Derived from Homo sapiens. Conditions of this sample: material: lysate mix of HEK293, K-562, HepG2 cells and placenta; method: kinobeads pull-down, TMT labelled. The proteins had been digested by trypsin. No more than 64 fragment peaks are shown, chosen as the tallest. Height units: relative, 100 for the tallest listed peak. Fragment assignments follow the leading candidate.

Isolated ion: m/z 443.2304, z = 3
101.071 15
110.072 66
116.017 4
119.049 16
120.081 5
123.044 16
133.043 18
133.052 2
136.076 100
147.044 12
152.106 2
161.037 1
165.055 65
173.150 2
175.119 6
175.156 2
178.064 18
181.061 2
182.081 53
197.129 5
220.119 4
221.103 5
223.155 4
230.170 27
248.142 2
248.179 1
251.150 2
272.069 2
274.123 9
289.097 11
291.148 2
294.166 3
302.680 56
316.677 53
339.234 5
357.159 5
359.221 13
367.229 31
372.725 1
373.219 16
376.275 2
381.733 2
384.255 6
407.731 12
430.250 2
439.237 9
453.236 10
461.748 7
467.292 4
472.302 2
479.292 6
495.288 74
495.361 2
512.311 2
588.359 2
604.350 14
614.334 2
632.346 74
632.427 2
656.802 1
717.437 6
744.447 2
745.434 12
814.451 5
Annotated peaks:
182.081 y1+ +Y
367.229 b1+ +(tmt)-H
495.288 b2+ +Q
632.346 b3+ +H
316.677 b3++
745.434 b4+ +I
373.219 b4++
453.236 b5++ +C(cam)
614.334 b3-H2O+
339.234 a1+
467.292 a2+
604.350 a3+
717.437 a4+
223.155 internal HI-CO
251.150 internal HI
274.123 internal IC(cam)
289.097 internal C(cam)Q
101.071 immonium Q
110.072 immonium H
133.043 immonium C(cam)
136.076 immonium Y
230.170 whole tag
Possible peptides:
* (tmt)-HQHIC(cam)QLY (confidence 98%)
Modifications: a TMT 6/10/11-plex tag on the N-terminus and carbamidomethylation on C5 | Error: -0.9 ppm | Cleavages seen: 6 of 7 | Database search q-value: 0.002 | Source protein: Maternal embryonic leucine zipper kinase (MELK, Q14680) | Protein's organism: Homo sapiens | Observed mass: 1326.669 Da | Specificity: one end was not made by the enzyme